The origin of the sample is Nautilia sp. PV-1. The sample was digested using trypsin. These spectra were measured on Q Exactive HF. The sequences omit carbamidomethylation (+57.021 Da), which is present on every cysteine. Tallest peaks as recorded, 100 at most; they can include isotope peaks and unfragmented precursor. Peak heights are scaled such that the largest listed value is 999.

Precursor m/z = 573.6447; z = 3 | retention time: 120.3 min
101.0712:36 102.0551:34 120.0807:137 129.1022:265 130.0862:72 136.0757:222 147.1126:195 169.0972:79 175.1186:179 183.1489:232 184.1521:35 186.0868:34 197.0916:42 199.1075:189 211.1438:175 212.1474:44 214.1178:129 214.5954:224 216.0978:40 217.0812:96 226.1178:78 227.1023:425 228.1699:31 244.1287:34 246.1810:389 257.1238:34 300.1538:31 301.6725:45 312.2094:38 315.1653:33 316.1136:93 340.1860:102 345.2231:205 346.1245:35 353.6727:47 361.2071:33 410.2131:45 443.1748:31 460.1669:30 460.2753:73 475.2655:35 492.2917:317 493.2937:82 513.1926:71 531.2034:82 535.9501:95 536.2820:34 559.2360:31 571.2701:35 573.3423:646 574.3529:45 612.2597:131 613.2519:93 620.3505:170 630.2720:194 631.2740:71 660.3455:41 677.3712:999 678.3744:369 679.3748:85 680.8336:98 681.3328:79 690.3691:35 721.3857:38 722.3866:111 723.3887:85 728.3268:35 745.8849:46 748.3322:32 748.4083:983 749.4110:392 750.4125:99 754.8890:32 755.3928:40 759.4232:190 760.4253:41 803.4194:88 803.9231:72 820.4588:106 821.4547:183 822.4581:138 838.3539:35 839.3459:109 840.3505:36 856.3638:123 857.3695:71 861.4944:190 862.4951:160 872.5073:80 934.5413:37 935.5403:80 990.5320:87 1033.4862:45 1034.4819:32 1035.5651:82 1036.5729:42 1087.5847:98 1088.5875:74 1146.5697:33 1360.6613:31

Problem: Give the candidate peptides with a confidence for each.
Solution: IPETN(deam)KYLGEIVDVK
Estimated probability: 98%

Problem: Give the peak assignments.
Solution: 246.1810 y2, 129.1022 y1-H2O, 183.1489 a2, 136.0757 immonium Y, 147.1126 y1, 759.4232 y7, 211.1438 b2, 340.1860 b3, 535.9501 y14+++, 803.4194 y14++, 1035.5651 y9, 872.5073 y8, 460.2753 y4, 803.9231 y14++ 13C, 130.0862 y1-NH3, 745.8849 y13-H2O++, 212.1474 b2 13C, 1036.5729 y9 13C, 760.4253 y7 13C, 755.3928 y13++ 13C, 184.1521 a2 13C, 346.1245 ETN(deam) internal, 690.3691 y12++, 571.2701 PETN(deam)K internal, 536.2820 y14+++ 13C, 102.0551 immonium E, 361.2071 y3, 1146.5697 b10, 754.8890 y13++, 300.1538 LGE internal, 228.1699 y2-H2O, 443.1748 PETN(deam) internal